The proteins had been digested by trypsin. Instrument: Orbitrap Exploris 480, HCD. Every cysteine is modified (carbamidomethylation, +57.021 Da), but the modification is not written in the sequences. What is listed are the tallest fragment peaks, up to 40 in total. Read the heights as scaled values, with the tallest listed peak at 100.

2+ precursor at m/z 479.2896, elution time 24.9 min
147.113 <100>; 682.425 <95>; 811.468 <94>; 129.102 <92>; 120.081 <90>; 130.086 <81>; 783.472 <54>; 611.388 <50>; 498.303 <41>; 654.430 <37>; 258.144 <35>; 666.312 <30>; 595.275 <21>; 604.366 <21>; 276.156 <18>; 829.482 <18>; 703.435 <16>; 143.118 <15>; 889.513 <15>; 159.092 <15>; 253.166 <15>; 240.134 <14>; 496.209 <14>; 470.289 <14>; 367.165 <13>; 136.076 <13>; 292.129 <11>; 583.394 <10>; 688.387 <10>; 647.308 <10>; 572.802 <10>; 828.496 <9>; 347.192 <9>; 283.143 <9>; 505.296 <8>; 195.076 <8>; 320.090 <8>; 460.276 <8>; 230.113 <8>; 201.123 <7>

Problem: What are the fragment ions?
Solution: y1 +K 147.113, y2 +E 276.156, y3 +A 347.192, y4 +I 460.276, y8 829.482, b5 498.303, b6 +I 611.388, b7 +A 682.425, b8 +E 811.468, y1-H2O 129.102, y1-NH3 130.086, y2-H2O 258.144, a6 583.394, a7 654.430, a8 783.472, precursor-H2O++ 470.289

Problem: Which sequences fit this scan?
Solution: KLANAIAEK
Posterior probability: 99%

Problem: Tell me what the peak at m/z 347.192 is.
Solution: That peak, m/z 347.192, is y3: the last 3 residues (AEK), charge 1+.